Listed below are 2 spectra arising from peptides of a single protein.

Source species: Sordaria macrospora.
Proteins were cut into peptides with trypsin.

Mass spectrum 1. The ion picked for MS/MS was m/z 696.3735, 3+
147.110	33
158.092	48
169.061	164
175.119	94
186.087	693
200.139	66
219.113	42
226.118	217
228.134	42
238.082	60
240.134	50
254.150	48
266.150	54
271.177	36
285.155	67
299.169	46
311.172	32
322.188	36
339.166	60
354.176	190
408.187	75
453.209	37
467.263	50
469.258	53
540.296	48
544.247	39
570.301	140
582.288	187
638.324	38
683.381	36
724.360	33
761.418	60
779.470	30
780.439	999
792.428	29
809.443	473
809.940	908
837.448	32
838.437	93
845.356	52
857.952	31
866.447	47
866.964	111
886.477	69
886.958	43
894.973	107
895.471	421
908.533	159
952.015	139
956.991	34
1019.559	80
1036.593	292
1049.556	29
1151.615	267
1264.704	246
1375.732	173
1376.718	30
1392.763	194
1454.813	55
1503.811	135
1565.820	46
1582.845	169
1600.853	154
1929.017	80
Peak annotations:
175.12  y1 +R
322.19  y2 +F
469.26  y3 +F
570.30  y4 +T
683.38  y5 +I
780.44  y6 +P
908.53  y7 +K
1036.59  y8 +Q
1151.62  y9 +D
1264.70  y10 +L
1392.76  y11 +Q
809.44  y13^2 +PQ
894.97  y15^2 +GN
186.09  b2 +AN
299.17  b3 +I
809.94  b15^2
956.99  b17^2 +FF
1019.56  y8-NH3
1375.73  y11-NH3
1503.81  y12-NH3
857.95  y14-NH3^2
169.06  b2-NH3
339.17  b4-NH3
453.21  b5-NH3
1600.85  b15-H2O
158.09  a2
271.18  a3
200.14  int. NI-CO
226.12  int. PQ
228.13  int. NI
285.16  int. NIG
354.18  int. PQQ
467.26  int. PQQL
582.29  int. PQQLD
Ranking:
1. ANIGNPQQLDQKPITFFR | 0.99

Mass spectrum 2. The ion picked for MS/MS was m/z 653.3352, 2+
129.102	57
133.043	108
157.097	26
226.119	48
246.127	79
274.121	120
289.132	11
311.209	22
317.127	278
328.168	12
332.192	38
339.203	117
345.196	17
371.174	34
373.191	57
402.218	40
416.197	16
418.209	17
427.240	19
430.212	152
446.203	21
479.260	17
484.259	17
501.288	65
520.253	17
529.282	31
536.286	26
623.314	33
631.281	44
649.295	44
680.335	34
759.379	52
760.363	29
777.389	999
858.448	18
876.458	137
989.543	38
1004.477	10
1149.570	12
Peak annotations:
332.19  y3 +GQK
479.26  y4 +F
536.29  y5 +G
623.31  y6 +S
680.34  y7 +G
777.39  y8 +P
876.46  y9 +V
989.54  y10 +L
1149.57  y11 +C(cam)
157.10  b2 +GV
317.13  b3 +C(cam)
430.21  b4 +L
529.28  b5 +V
759.38  y8-H2O
760.36  y8-NH3
858.45  y9-H2O
129.10  a2
289.13  a3
402.22  a4
501.29  a5
246.13  int. C(cam)L-CO
274.12  int. C(cam)L
373.19  int. VC(cam)L
446.20  int. PGSGF
133.04  C(cam) immonium
Ranking:
1. GVC(cam)LVPGSGFGQK | 0.99

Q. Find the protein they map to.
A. Glutamate pyruvate transaminase (SMACR_06144, A0A8S8ZJI5).

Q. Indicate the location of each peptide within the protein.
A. ANIGNPQQLDQKPITFFR (55-72), GVCLVPGSGFGQK (441-453).

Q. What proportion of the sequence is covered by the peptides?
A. Covered residues: 31/486 (6%).